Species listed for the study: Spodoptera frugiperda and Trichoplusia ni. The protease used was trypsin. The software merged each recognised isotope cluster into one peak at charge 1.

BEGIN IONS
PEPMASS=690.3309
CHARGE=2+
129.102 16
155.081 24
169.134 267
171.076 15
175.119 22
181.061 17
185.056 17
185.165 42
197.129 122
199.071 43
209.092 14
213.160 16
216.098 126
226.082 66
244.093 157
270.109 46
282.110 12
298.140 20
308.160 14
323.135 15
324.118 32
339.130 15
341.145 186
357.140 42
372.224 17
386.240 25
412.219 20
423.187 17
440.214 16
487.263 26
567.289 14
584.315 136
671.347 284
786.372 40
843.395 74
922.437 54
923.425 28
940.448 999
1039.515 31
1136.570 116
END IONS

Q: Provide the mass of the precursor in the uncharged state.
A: Taking the proton mass 1.00728 off the m/z and then multiplying by 2 gives 1378.647 Da.

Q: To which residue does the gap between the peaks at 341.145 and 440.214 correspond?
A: The observed gap, 99.069, agrees with the residue mass of valine (V), 99.068.

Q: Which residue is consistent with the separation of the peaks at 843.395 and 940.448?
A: The difference is 97.053, which corresponds to proline (P), residue mass 97.053.

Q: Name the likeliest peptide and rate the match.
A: {"NEPVPGDSPPQSR": "99%"}

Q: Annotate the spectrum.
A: 155.081 is PG internal | 169.134 is PV-CO internal | 175.119 is y1 | 197.129 is PV internal | 216.098 is a2 | 226.082 is b2-H2O | 244.093 is b2 | 270.109 is PGD internal | 323.135 is b3-H2O | 324.118 is b3-NH3 | 341.145 is b3 | 357.140 is PGDS internal | 412.219 is a4 | 423.187 is b4-NH3 | 440.214 is b4 | 487.263 is y4 | 567.289 is y5-NH3 | 584.315 is y5 | 671.347 is y6 | 786.372 is y7 | 843.395 is y8 | 922.437 is y9-H2O | 923.425 is y9-NH3 | 940.448 is y9 | 1039.515 is y10 | 1136.570 is y11

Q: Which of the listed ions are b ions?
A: b2, b3 and b4.